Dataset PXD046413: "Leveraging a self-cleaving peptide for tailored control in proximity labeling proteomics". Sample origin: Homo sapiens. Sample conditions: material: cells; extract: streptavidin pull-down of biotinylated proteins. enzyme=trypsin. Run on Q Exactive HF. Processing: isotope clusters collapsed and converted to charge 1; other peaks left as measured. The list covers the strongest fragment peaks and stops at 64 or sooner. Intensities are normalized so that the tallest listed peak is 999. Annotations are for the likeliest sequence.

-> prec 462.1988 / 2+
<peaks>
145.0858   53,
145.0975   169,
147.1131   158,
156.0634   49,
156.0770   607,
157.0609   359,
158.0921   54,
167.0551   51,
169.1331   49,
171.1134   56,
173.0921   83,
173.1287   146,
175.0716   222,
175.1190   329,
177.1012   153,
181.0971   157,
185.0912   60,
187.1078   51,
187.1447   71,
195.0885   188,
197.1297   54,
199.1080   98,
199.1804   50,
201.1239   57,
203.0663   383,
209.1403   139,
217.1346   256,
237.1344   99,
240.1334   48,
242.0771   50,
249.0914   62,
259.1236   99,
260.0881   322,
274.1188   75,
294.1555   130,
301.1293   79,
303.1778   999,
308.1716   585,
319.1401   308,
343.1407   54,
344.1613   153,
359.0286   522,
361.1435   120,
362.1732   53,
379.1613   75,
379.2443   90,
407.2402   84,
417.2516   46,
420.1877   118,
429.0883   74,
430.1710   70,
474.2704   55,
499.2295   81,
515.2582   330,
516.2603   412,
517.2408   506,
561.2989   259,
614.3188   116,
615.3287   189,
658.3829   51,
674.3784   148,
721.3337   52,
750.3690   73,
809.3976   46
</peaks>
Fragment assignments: y1 = 156.08, a2 = 175.07, b2 = 203.07, b3-H2O = 242.08, y4²⁺ = 259.12, b3 = 260.09, y2-H2O = 301.13, y2 = 319.14, int. PTY-H2O = 344.16, int. PTY = 362.17, y3 = 420.19, y4-H2O = 499.23, y4 = 517.24, y6 = 721.33
Leading candidate: SDGFPTYH
P(correct): 99%
Mass error: +1.0 ppm
Matched intensity: 28%
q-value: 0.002
Source protein: Nondiscriminating glutamyl-tRNA synthetase EARS2, mitochondrial (EARS2, Q5JPH6)
Species: Homo sapiens
Observed mass: 922.383 Da